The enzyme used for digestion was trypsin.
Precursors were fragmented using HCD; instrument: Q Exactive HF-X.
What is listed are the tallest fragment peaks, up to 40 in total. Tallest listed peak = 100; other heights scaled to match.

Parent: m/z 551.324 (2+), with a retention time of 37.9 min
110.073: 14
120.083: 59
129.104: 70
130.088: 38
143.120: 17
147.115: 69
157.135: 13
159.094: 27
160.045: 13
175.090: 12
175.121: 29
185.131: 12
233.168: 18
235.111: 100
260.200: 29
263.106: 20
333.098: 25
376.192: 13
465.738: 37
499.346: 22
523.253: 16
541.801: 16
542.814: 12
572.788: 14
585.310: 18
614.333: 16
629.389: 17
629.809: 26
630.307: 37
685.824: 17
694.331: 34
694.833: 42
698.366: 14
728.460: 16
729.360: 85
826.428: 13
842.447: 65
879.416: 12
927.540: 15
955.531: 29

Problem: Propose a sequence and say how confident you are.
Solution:
* RQLTDDIIK - high

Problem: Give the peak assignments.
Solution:
129.10 → y1-H2O
130.09 → y1-NH3
147.12 → y1
260.20 → y2
542.81 → precursor-NH3++
614.33 → b5
729.36 → b6
842.45 → b7
927.54 → a8
955.53 → b8

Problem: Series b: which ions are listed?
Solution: b5, b6, b7 and b8.